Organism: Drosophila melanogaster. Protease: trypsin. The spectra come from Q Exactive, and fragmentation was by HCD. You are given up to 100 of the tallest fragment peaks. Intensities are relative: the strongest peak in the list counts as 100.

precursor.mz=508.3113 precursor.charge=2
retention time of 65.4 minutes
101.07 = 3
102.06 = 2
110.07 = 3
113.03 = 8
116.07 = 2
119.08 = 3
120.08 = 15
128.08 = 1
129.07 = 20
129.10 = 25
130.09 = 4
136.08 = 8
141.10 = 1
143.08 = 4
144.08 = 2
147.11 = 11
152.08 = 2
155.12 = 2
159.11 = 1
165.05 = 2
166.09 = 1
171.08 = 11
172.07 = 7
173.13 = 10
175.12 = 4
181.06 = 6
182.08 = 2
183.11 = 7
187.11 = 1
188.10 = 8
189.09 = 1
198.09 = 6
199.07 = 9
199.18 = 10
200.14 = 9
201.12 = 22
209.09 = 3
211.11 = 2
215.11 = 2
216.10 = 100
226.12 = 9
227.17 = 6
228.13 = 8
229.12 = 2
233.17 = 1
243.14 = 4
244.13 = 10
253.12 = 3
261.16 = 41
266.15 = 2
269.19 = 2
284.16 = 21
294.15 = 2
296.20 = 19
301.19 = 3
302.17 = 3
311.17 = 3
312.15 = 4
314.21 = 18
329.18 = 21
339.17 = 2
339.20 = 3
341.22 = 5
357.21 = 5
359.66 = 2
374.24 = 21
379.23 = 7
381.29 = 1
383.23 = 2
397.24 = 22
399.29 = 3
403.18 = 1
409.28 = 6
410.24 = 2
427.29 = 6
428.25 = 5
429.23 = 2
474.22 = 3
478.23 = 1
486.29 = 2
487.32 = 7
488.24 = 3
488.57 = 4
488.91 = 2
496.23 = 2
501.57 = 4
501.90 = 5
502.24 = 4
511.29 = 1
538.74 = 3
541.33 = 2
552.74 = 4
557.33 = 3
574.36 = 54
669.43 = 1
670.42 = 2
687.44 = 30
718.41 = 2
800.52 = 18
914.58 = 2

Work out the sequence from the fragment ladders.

From precursor m/z 508.3113 and charge 2+, the neutral mass comes to 1014.608 Da.

y series, read from the C-terminus, beginning at water plus a proton (19.018):
y1 147.11: +128.09 = K
y2 261.16: +114.05 = N
y3 374.24: +113.08 = L/I
y4 487.32: +113.08 = L/I
y5 574.36: +87.04 = S
y6 687.44: +113.08 = L/I
y7 800.52: +113.08 = L/I
Delta (MH+ - last y): 215.10 = a gap that may be N + T, or Q + S (this step gives no order)

b ladder (N-terminus first), start = proton (1.007):
b2 216.10: +215.09 = a gap that may be N + T, or Q + S (this step gives no order)
b3 329.18: +113.08 = L/I

What the steps support is <gap 215.09>LLSLLNK; they leave the rest open. L is written for L/I.

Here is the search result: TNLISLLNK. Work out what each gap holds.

- TN: calculated 215.091, observed 215.09
The peptide's calculated mass is 1014.607 Da.

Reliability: 0.99
Matched peaks:
| m/z | ion |
|---|---|
| 216.10 | b2 |
| 574.36 | y5 |
| 261.16 | y2 |
| 687.44 | y6 |
| 129.10 | y1-H2O |
| 201.12 | internal IS |
| 374.24 | y3 |
| 329.18 | b3 |
| 296.20 | internal LIS-H2O |
| 314.21 | internal LIS |
| 800.52 | y7 |
| 147.11 | y1 |
| 173.13 | internal IS-CO |
| 244.13 | y2-NH3 |
| 199.18 | internal LI-CO |
| 200.14 | internal NL-CO |
| 199.07 | b2-NH3 |
| 228.13 | internal NL |
| 188.10 | a2 |
| 487.32 | y4 |
| 183.11 | internal IS-H2O |
| 227.17 | internal LI |
| 198.09 | b2-H2O |
| 427.29 | internal LISL |
| 357.21 | y3-NH3 |
| 428.25 | internal NLIS |
| 341.22 | internal NLI |
| 130.09 | y1-NH3 |
| 243.14 | y2-H2O |
| 312.15 | b3-NH3 |
| 311.17 | b3-H2O |
| 301.19 | a3 |
| 557.33 | y5-NH3 |
| 670.42 | y6-NH3 |
| 669.43 | y6-H2O |
| 511.29 | b5-H2O |